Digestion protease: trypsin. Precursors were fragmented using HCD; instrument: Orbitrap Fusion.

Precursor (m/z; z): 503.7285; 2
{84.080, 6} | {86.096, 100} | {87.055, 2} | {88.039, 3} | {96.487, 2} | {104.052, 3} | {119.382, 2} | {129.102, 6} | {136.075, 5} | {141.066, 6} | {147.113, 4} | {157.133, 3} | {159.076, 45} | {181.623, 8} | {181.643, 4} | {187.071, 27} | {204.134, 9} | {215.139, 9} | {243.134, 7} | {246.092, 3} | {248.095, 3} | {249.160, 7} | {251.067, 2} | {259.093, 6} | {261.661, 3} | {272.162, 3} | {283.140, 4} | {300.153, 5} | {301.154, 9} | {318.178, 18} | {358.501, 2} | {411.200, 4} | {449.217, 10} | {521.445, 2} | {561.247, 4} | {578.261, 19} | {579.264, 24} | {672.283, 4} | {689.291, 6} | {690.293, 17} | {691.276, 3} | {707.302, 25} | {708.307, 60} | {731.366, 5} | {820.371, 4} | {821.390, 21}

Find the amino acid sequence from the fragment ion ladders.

Converting the precursor at m/z 503.7285 (2+) to neutral mass gives 1005.442 Da.

From the C-terminus, the y series, with water plus one proton (19.018) as its origin:
y1 147.113: +128.095 = K
y2 204.134: +57.021 = G
y3 318.178: +114.044 = N
y4 449.217: +131.039 = M
y5 578.261: +129.044 = E
y6 707.302: +129.041 = E
Intact peptide (MH+) less the final y ion: 299.15 = possibly L/I + W (order not shown)

The b ions, taken from the N-terminus, build up from a proton (1.007):
b? 187.071: +186.064 = possibly W, or A + D, or E + G (order not shown)
b? 300.153: +113.082 = L/I

What the steps support is [gap 186.064]LEEMNGK; they leave the rest open. Mass does not tell L from I, so L stands for either.

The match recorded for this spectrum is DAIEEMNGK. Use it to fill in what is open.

DA accounts for the 186.064 gap (calc. 186.064).
The whole peptide comes to 1005.444 Da, against 1005.442 measured.

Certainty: 99%
Peak identities:
86.096,Imm-L/I
159.076,a2
187.071,b2
707.302,y6
578.261,y5
318.178,y3
449.217,y4
215.139,int(IE-CO)
204.134,y2
301.154,y3-NH3
243.134,int(IE)
129.102,y1-H2O
259.093,int(EE)
84.080,Imm-K-NH3
300.153,b3
147.113,y1
88.039,a1
246.092,int(MN)
272.162,a3
104.052,Imm-M
87.055,Imm-N